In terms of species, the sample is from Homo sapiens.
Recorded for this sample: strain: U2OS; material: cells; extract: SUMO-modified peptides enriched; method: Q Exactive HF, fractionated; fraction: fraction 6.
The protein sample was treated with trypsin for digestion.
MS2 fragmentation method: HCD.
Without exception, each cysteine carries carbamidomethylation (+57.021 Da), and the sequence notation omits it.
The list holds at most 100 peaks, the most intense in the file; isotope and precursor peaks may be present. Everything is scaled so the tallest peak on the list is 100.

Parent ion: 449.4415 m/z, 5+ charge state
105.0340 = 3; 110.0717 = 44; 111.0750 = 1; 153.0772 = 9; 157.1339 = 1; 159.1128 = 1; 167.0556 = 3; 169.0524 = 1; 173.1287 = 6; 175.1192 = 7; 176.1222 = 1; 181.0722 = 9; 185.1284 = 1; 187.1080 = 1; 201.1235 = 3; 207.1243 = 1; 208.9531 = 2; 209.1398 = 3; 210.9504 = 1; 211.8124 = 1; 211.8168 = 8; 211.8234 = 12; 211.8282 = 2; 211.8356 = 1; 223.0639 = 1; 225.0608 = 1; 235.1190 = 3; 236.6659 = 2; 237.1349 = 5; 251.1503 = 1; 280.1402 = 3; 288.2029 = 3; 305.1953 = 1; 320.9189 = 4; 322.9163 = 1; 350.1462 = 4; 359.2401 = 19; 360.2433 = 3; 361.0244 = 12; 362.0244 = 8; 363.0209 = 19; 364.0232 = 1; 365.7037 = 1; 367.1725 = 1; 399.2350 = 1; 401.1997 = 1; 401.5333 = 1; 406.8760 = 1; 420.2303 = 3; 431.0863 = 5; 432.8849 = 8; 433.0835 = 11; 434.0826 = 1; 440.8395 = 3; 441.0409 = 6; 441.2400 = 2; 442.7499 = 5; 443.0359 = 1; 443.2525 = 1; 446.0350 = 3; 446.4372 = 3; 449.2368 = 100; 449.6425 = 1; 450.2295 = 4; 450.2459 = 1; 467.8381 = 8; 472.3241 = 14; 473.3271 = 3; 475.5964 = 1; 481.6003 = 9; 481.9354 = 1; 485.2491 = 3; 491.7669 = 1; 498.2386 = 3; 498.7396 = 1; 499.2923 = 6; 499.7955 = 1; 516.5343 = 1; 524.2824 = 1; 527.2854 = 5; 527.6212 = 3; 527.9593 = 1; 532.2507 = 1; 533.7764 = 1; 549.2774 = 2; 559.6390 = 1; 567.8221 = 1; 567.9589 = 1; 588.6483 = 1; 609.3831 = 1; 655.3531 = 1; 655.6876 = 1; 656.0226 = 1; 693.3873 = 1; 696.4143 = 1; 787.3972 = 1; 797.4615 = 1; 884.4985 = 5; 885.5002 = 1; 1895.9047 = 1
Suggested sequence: [Carbamyl]-HVSLSPHGPGPHLSTSHLALR
Match probability: 0.99
Not ruled out: none
Elemental formula: C98H155N33O28
Theoretical neutral mass: 2242.1719 Da
Cleavages seen: 18 of 20
Protein match: Fibrosin-1-like protein (FBRSL1, Q9HCM7)
Position in protein: 348-368
Observed mass: 2242.171 Da
Order not fixed by the main ion series: P9-P11
Marked peaks: {"110.0717": "imm H", "111.0750": "imm H iso1", "153.0772": "a1+", "157.1339": "LA-CO internal", "159.1128": "VS-CO internal", "173.1287": "SL-CO internal", "175.1192": "y1+", "176.1222": "y1+ iso1", "181.0722": "b1+", "185.1284": "LA internal", "187.1080": "VS internal", "201.1235": "SL internal", "207.1243": "PH-CO internal", "235.1190": "PH internal", "236.6659": "y4++", "251.1503": "HL internal", "280.1402": "b2+", "288.2029": "y2+", "305.1953": "y5++", "359.2401": "y3+", "360.2433": "y3+ iso1", "367.1725": "b3+", "399.2350": "y7++", "401.1997": "b7++", "442.7499": "y8++", "443.2525": "y8++ iso1", "446.0350": "p-NH3^5", "472.3241": "y4+", "473.3271": "y4+ iso1", "481.6003": "y14+++", "481.9354": "y14+++ iso1", "499.2923": "y9++", "499.7955": "y9++ iso1", "527.2854": "y15+++", "527.6212": "y15+++ iso1", "527.9593": "y15+++ iso2", "549.2774": "b5-H2O+", "559.6390": "y16+++", "567.8221": "y10++", "588.6483": "y17+++", "609.3831": "y5+", "655.3531": "y19+++", "655.6876": "y19+++ iso1", "656.0226": "y19+++ iso2", "693.3873": "y13++", "696.4143": "y6+", "797.4615": "y7+", "884.4985": "y8+", "885.5002": "y8+ iso1"}